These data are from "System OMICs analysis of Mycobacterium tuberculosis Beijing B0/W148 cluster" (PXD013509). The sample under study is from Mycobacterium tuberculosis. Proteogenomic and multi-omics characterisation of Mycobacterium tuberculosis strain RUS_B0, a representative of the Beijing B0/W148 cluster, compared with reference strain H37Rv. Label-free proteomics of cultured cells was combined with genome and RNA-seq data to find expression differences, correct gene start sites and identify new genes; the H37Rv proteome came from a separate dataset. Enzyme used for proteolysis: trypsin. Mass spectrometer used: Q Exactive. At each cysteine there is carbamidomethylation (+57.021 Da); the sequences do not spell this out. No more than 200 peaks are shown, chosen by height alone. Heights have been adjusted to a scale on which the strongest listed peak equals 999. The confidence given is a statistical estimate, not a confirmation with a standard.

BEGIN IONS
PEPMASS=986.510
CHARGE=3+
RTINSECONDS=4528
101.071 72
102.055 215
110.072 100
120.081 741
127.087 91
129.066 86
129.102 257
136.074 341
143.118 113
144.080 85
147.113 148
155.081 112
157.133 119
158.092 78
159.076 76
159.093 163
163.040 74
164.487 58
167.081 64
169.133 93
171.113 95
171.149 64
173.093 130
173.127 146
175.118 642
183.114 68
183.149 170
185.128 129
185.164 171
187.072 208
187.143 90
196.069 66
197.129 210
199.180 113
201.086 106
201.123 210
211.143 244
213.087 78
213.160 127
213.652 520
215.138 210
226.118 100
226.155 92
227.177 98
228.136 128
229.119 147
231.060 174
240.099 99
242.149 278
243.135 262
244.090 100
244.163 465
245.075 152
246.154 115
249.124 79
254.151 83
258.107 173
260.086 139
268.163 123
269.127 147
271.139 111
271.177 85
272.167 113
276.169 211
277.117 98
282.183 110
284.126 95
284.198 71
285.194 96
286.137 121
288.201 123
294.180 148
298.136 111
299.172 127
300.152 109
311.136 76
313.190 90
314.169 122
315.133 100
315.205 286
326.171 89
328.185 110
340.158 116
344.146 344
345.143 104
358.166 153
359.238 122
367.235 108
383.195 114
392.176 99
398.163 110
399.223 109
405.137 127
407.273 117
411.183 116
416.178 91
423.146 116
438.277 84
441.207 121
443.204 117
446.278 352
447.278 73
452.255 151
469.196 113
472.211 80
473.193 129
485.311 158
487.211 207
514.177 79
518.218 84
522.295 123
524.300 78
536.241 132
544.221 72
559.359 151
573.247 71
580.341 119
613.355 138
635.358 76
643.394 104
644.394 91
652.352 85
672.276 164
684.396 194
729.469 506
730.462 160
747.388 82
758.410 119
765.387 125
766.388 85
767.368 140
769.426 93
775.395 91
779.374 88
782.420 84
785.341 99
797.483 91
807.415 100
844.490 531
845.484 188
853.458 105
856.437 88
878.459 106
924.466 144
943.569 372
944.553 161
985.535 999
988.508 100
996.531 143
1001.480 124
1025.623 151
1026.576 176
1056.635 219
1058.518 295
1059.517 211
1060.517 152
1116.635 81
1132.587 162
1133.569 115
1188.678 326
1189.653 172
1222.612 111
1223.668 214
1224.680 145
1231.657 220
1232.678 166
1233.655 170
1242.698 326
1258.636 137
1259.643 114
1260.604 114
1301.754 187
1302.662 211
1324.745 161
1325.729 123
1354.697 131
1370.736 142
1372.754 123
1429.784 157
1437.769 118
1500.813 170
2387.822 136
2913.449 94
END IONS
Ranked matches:
1. GAESAAPLGVAAASSAFEQGELVDGLISAIR (high, 90%)
Matched intensity: 25%
Protein's organism: Mycobacterium tuberculosis
Precursor neutral mass: 2956.508 Da
Peaks accounted for: a2 (101.071), immonium E (102.055), immonium F (120.081), b2 (129.066), y1-NH3 (158.092), y1 (175.118), b3-H2O (240.099), int VAA (242.149), b3 (258.107), int PLG (268.163), y2-NH3 (271.177), int DGL (286.137), y2 (288.201), int GVAA (299.172), int GEL (300.152), int LVD (328.185), b4 (345.143), y3 (359.238), int PLGV (367.235), b5-H2O (398.163), int GELV (399.223), b5 (416.178), y4 (446.278), y4 iso1 (447.278), b6-H2O (469.196), b6 (487.211), y5 (559.359), y7 (729.469), y8 (844.490), b11 (924.466), y9 (943.569), y10 (1056.635), b15-H2O (1222.612), y12 (1242.698), y13 (1370.736)
Apparently also in the isolation window: DDLEAGALYDLLAQAVAPK/2 at m/z 987.02, with y1 (147.113), b2 (231.060), y2 (244.163), b3 (344.146), b5 (544.221), b7 (672.276), y7 (684.396), y8 (797.483)